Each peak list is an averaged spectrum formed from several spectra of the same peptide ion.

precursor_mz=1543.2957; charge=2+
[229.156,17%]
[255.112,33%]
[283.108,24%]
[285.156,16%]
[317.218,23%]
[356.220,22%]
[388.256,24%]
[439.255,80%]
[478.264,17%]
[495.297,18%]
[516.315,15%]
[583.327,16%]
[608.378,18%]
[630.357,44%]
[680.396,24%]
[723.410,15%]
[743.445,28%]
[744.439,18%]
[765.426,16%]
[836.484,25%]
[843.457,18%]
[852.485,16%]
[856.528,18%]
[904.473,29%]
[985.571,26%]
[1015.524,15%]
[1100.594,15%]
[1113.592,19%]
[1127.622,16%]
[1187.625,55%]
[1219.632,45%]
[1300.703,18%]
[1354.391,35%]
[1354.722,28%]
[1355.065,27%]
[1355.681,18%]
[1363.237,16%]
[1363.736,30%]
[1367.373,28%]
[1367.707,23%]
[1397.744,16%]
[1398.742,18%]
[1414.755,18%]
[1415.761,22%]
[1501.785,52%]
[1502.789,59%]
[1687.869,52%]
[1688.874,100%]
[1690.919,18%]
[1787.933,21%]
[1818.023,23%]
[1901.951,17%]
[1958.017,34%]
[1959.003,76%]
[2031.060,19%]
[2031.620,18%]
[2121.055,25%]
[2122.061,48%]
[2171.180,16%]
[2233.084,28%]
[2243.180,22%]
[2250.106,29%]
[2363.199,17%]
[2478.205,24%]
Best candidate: GNIPILDIQYGNVWSN[Deamidated]ISDELLNQAGIK
How sure: likely
Lower-ranked matches: GNIPILDIQYGN[Deamidated]VWSNISDELLNQAGIK [long shot]
Positional isomers that this scan does not fully resolve.
Interpreted peaks for the first candidate: 285.156 b3, 317.218 y3, 356.220 internal-ELL, 388.256 y4, 439.255 internal-PILD, 478.264 b5-17, 495.297 b5, 516.315 y5, 608.378 b6, 630.357 y6, 680.396 internal-PILDIQ, 723.410 b7, 743.445 y7, 744.439 y7 M+1, 836.484 b8, 856.528 y8, 985.571 y9, 1100.594 y10, 1127.622 b10, 1187.625 y11, 1300.703 y12, 1397.744 b13, 1398.742 y13-17, 1415.761 y13, 1502.789 y14, 1688.874 y15, 1787.933 y16, 1901.951 y17, 1959.003 y18, 2122.061 y19, 2233.084 y20-17, 2250.106 y20, 2363.199 y21, 2478.205 y22

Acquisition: The sample is from Escherichia coli. The spectra were recorded with HCD fragmentation.